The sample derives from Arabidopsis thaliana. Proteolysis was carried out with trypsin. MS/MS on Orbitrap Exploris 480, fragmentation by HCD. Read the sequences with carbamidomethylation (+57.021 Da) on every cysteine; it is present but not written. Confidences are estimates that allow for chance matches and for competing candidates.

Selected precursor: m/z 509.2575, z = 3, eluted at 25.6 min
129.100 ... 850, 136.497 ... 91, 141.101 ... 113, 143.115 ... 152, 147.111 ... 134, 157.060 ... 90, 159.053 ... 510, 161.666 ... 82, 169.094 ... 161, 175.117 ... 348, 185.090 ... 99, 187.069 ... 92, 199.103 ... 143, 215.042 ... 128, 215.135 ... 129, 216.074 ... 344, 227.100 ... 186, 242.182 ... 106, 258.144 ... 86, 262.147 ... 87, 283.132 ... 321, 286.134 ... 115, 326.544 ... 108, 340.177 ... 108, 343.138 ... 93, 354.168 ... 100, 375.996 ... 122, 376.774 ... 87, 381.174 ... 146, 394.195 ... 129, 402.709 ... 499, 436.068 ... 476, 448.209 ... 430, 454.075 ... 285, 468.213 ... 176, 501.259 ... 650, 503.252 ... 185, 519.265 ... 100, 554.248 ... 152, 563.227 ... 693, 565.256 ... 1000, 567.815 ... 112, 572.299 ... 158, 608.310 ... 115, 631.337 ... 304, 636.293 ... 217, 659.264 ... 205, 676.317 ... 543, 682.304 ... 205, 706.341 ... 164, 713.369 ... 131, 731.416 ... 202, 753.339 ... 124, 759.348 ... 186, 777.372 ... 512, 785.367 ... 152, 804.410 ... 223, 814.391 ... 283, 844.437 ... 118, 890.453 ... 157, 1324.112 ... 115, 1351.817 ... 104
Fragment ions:
m/z 129.100: y1-H2O
m/z 147.111: y1
m/z 283.132: y5++
m/z 381.174: y3
m/z 468.213: y4
m/z 501.259: y5-CH4SO
m/z 503.252: precursor-H2O+++
m/z 565.256: y5
m/z 572.299: y6-CH4SO
m/z 636.293: y6
m/z 706.341: b6
m/z 713.369: b7-CH4SO
m/z 777.372: b7
m/z 890.453: b8
Call: M[+15.9949]SKEITALAPSSM[+15.9949]K
Confidence in the match: firm, 99%
Mods: oxidation on M1 and oxidation on M13
Formula: C63H112N16O23S2
Monoisotopic mass: 1524.7528 Da
Mass error: -1.4 ppm
Bonds covered: 7 of 13
Neutral mass: 1524.751 Da